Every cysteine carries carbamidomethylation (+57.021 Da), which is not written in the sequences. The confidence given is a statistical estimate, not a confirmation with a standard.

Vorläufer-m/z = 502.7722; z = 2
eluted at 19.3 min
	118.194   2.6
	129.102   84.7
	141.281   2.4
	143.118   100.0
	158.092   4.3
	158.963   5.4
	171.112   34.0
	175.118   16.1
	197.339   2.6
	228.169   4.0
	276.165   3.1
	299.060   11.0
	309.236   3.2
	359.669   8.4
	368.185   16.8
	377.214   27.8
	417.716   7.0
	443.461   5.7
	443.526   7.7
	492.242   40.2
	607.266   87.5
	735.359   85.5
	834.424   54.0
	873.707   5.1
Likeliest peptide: GIVKDDTTR (prob. 99%)
Modified residues: none
Calculated mass: 1003.5298 Da
Error: +0.0 ppm
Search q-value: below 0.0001
Protein: Glycine reductase complex component B alpha and beta (HMPREF9195_00487, A0AA87TFS1)
Position in protein: 139-147
Neutral mass: 1003.530 Da
Order not shown by the fragments: G1-I2
Ions assigned: y1 = 175.118; y2 = 276.165; y3 = 377.214; y4 = 492.242; y5 = 607.266; y6 = 735.359; y6 2+ = 368.185; y7 = 834.424; y7 2+ = 417.716; b2 = 171.112; y1-NH3 = 158.092; y6-NH3 2+ = 359.669; a2 = 143.118; internal VK = 228.169

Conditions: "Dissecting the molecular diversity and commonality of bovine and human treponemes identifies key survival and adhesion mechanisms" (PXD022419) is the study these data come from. Experimental condition: material: cell pellet. The sample was digested using trypsin. The instrument was Q Exactive.